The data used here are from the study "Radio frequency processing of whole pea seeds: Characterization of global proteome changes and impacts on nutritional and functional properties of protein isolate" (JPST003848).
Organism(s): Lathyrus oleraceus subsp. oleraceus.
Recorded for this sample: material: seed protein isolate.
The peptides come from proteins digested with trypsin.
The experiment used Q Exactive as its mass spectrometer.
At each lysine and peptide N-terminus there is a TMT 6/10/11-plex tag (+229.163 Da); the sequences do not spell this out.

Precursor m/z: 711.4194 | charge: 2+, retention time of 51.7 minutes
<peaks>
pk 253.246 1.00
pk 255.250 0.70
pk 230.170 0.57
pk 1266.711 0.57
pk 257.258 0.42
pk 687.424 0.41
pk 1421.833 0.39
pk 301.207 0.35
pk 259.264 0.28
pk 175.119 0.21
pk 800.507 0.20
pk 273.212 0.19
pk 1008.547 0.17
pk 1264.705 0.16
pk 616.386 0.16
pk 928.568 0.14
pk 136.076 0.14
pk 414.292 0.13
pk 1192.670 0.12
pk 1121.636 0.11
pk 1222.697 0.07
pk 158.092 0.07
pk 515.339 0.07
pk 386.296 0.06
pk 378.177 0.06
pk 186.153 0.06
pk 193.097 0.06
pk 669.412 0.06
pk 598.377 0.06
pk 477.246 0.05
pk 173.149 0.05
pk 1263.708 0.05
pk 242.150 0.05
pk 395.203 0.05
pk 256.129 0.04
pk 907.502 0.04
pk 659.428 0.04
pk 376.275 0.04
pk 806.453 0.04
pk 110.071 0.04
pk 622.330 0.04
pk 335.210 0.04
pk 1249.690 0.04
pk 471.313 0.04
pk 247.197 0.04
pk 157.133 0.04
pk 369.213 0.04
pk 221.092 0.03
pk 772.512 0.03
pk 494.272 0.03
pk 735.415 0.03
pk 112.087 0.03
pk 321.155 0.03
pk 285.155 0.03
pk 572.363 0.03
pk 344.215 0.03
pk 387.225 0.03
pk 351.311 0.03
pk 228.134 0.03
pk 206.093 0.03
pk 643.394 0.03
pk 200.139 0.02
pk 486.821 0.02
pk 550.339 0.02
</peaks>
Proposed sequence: AITTAIQVGYR
ID confidence: firm
Modified residues: only the fixed ones
Formula: C61[13C]4H109N16[15N]O18
Theoretical neutral mass: 1420.8241 Da
Precursor error: +0.1 ppm
Matched intensity: 49%
Bonds covered: 9 of 10
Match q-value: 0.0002
Neutral mass: 1420.824 Da
Residues the ladder does not order: G9-Y10
Annotated peaks:
175.119 y1
395.203 y3
494.272 y4
622.330 y5
735.415 y6
806.453 y7
907.502 y8
1008.547 y9
1121.636 y10
301.207 b1
414.292 b2
515.339 b3
616.386 b4
687.424 b5
800.507 b6
928.568 b7
158.092 y1-NH3
321.155 y2-NH3
378.177 y3-NH3
477.246 y4-NH3
598.377 b4-H2O
669.412 b5-H2O
273.212 a1
386.296 a2
659.428 a5
772.512 a6
1421.833 precursor
285.155 int. QVG
387.225 int. ITTA
112.087 imm R-NH3
136.076 imm Y
230.170 whole tag